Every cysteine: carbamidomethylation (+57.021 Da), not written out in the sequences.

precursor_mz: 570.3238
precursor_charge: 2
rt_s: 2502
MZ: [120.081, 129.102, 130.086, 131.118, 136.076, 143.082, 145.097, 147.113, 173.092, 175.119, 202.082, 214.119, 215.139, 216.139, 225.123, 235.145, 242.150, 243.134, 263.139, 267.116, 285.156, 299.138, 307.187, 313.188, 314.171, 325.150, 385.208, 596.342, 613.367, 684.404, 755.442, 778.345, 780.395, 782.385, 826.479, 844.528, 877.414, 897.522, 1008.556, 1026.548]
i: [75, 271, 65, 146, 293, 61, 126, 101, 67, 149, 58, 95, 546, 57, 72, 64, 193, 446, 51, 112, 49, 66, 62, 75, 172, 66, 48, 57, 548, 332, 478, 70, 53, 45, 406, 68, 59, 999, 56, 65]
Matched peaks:
175.119 y1
613.367 y5
307.187 y5++
684.404 y6
755.442 y7
826.479 y8
897.522 y9
243.134 b2
314.171 b3
385.208 b4
596.342 y5-NH3
1008.556 y10-H2O
225.123 b2-H2O
215.139 a2
143.082 int(AA)
214.119 int(AAA)
285.156 int(AAAA)
Top candidate: LQ[Deamidated]AAAAPLVER (prob. 0.98)
PTMs: deamidation on Q2; Formula: C50H86N14O16; Monoisotopic mass: 1138.6346 Da; Precursor error: -1.4 ppm; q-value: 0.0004; Organism: Dicentrarchus labrax; Measured neutral mass: 1138.633 Da

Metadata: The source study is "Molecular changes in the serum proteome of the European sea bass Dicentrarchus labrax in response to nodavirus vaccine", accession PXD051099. This one is from Dicentrarchus labrax. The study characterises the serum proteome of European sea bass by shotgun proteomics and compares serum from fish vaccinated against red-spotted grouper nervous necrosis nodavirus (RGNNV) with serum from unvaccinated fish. Experimental condition: material: blood serum. The proteins had been digested by trypsin. Acquired on Orbitrap Exploris 480.